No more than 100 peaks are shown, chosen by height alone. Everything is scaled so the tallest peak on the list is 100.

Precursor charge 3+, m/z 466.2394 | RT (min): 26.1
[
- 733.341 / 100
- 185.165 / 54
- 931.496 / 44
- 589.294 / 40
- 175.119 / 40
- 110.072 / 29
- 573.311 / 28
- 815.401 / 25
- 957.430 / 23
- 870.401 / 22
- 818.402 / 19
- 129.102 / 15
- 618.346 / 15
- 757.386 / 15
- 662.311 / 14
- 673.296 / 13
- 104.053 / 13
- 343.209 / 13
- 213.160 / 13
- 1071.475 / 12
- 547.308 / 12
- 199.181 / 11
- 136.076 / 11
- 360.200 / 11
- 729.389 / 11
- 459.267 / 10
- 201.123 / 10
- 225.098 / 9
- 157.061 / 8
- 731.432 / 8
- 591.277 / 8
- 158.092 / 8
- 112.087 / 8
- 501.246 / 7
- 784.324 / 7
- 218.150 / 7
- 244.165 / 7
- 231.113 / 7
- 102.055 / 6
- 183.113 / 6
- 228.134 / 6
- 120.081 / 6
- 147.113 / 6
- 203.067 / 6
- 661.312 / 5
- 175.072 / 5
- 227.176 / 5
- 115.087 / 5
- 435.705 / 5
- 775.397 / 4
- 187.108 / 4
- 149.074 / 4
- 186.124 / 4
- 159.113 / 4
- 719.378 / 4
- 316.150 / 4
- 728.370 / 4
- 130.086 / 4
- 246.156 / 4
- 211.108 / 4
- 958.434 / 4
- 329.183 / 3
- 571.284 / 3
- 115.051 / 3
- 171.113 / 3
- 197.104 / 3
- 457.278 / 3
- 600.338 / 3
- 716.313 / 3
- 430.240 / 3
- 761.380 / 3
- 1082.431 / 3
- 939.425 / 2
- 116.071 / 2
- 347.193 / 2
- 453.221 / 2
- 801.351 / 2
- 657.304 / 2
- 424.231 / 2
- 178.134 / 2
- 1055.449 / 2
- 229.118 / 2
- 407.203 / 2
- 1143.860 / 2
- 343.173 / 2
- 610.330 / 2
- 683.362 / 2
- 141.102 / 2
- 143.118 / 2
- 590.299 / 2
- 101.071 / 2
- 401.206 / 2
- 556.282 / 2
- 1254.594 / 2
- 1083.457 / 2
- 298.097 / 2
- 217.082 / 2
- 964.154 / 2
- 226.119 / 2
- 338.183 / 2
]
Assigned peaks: y1+ +R = 175.119, y2+ +A = 246.156, y3+ +N = 360.200, y4+ +V = 459.267, y5+ +N = 573.311, y6+ +C[+57.0215] = 733.341, y7+ +H = 870.401, y7++ = 435.705, y8+ +S = 957.430, y9+ +N = 1071.475, b2+ +VL = 213.160, y1-NH3+ = 158.092, y3-NH3+ = 343.173, y5-NH3+ = 556.282, y6-NH3+ = 716.313, y8-H2O+ = 939.425, a2+ = 185.165, SH-CO internal = 197.104, LL-CO internal = 199.181, SH internal = 225.098, LL internal = 227.176, LN internal = 228.134, HC[+57.0215] internal = 298.097, imm(H) = 110.072, imm(R-NH3) = 112.087, y8+ iso1 = 958.434
Peptide: VLLNSHC[+57.0215]NVNAR
Est. probability: 90%
Next best: none
Mods: carbamidomethylation on C7; Theoretical neutral mass: 1395.7041 Da; Precursor error: -5.5 ppm; Matched intensity: 46%; Neutral mass: 1395.696 Da

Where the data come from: Biological source: Schistosoma mansoni. The sample: material: esophageal fragment; time: adult, 45 days after mouse infection. Protease: trypsin.